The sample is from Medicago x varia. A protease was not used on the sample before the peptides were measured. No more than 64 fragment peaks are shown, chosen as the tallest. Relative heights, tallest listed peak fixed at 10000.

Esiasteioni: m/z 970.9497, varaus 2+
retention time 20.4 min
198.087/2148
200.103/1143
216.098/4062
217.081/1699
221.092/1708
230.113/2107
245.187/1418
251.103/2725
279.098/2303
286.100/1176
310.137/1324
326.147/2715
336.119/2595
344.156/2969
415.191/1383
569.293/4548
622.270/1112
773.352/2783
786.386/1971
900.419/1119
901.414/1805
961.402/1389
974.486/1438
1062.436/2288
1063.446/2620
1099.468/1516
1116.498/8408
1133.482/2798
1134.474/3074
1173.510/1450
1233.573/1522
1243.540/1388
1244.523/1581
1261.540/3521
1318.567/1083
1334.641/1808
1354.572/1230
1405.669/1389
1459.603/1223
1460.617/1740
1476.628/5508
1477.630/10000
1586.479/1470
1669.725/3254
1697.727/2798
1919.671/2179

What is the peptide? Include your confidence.
NTQATNRNTDGSTDYGIL, 0.99

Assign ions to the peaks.
b_2-18 (198.087); b_2 (216.098); y_2 (245.187); b_3-18 (326.147); internal DYG (336.119); b_3 (344.156); b_4 (415.191); b_12-17^2 (622.270); b_7 (786.386); b_8 (900.419); b_10-17 (1099.468); b_10 (1116.498); b_11 (1173.510); b_12-17 (1243.540); b_14-17 (1459.603); b_14-17+i (1460.617); b_14 (1476.628)

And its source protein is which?
Lysozyme C (LYZ, P00698, Gallus gallus), residues 57 to 74.

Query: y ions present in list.
y2.